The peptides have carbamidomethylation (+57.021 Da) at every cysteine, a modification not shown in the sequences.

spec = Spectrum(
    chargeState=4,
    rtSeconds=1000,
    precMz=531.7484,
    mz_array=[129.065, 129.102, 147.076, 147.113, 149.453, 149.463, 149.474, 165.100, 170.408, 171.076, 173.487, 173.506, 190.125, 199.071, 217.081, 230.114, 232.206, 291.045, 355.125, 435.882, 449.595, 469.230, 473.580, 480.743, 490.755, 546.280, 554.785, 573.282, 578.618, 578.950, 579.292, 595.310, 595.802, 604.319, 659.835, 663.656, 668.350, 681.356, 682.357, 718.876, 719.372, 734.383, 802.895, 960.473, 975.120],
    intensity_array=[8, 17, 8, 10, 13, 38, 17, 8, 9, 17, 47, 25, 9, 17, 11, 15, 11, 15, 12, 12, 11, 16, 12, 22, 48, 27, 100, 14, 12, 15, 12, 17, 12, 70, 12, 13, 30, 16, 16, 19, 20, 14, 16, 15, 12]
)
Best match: ESSSEDQTAKTPESTENRK (probable, 90%)
PTMs: none; Mass error: +1.4 ppm; Measured neutral mass: 2122.964 Da; Residues the ladder does not order: E1-S2, D6-Q7, T8-A9, K10-T11, P12-E13, S14-R18
Interpreted peaks:
y8(2+)	480.743
y10(2+)	595.310
y1-H2O	129.102
b2-H2O	199.071
y14(2+)	802.895
y12(2+)	681.356
y15(3+) iso1	578.950
y8	960.473
y6	734.383
y15(3+)	578.618
b2	217.081
y1	147.113

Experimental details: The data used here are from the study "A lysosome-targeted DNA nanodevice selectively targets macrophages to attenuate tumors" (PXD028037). Species sampled: Mus musculus. Protease: trypsin. The fragmentation method was HCD, and the measurements were made on Orbitrap Fusion Lumos.